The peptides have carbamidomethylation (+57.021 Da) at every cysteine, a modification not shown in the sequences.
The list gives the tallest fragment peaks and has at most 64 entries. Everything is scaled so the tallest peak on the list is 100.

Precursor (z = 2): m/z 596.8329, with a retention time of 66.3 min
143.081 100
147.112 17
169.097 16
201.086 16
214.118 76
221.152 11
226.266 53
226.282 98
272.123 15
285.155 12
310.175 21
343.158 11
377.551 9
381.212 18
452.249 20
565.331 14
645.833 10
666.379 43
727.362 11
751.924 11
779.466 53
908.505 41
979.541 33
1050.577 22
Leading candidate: AAAAELTLAAYK - 99%
Elemental formula: C54H89N13O17
Backbone bonds with an ion: 10 of 11
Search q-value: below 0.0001
Protein: 14-3-3-like protein (erb14, Q7X7A7)
Protein's organism: Chlamydomonas reinhardtii
Order not fixed by the main ion series: none
Matched peaks: 143.081 b2 | 147.112 y1 | 201.086 int. AE | 214.118 b3 | 272.123 int. AAE | 285.155 b4 | 310.175 y2 | 343.158 int. AAAE | 381.212 y3 | 452.249 y4 | 565.331 y5 | 666.379 y6 | 779.466 y7 | 908.505 y8 | 979.541 y9 | 1050.577 y10

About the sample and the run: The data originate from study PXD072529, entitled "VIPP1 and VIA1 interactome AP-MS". The study covers Synechocystis sp. PCC 6803 and Chlamydomonas reinhardtii. Sample details: extract: co-immunoprecipitation eluate, in-gel trypsin digest. Proteins were proteolysed with trypsin. Dissociation method: HCD.